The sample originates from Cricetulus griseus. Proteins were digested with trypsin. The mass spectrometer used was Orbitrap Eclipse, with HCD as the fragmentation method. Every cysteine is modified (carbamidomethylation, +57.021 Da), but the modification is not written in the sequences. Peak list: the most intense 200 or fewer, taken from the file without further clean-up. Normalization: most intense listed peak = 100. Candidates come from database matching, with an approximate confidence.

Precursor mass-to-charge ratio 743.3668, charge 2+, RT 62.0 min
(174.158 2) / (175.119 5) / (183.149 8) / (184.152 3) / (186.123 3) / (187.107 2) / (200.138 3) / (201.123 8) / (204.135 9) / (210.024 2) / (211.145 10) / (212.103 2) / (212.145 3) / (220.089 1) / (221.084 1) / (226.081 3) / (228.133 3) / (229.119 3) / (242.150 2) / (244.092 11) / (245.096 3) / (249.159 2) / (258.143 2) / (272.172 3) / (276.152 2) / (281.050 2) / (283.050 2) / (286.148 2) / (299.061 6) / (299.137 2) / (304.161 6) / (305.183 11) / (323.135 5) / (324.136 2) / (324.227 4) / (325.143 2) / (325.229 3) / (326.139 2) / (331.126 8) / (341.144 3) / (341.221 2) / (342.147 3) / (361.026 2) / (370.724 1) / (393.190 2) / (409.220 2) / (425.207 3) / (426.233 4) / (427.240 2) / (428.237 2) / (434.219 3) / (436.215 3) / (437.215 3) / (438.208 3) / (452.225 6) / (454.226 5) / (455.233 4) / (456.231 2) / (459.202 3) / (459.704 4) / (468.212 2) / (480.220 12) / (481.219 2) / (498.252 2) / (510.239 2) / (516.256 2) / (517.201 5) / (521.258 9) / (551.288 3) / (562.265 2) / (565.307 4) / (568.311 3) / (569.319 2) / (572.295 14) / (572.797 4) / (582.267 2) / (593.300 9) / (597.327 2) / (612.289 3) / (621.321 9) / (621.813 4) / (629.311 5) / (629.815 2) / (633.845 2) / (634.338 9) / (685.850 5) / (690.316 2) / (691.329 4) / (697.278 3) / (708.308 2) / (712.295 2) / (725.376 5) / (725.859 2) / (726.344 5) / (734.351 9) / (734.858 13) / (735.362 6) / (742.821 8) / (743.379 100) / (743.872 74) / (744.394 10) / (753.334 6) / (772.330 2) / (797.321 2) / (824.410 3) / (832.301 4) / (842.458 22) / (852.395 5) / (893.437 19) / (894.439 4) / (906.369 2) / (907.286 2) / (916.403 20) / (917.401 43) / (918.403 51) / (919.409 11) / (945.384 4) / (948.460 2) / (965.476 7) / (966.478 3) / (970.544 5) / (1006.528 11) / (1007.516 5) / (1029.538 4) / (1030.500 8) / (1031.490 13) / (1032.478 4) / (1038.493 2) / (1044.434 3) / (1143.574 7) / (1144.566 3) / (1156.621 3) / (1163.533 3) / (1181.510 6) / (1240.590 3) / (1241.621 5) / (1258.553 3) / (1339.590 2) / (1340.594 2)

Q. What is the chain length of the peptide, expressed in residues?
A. It contains 13 residues.

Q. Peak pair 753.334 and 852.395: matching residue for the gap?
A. Here the gap is 99.061, a match for valine (V) with its residue mass of 99.068.

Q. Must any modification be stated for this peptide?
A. No, none.

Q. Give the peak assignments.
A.
186.123  y2-H2O
187.107  y2-NH3
201.123  a2
204.135  y2
229.119  b2
305.183  y3
326.139  b3-NH3
434.219  y4
452.225  a4
480.220  b4
481.219  b4 iso1
521.258  y5
565.307  a5
572.295  y10++
572.797  y10++ iso1
582.267  b10-H2O++
593.300  b5
629.311  y11++
629.815  y11++ iso1
634.338  y6
685.850  y12++
734.351  prec-H2O++
734.858  prec-NH3++
735.362  prec-NH3++ iso1
753.334  b6
824.410  a7
852.395  b7
893.437  y8
894.439  y8 iso1
948.460  b8-NH3
965.476  b8
966.478  b8 iso1
1006.528  y9
1143.574  y10
1163.533  b10-H2O
1240.590  y11-NH3

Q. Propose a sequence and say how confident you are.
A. DLNHICVISETGK - high, 99%

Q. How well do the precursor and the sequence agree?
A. The calculated m/z equals 743.3719; accordingly, the error equals -6.9 ppm.

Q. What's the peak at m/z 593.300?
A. At m/z 593.300: b5, corresponding to the first 5 residues (DLNHI), charge 1+.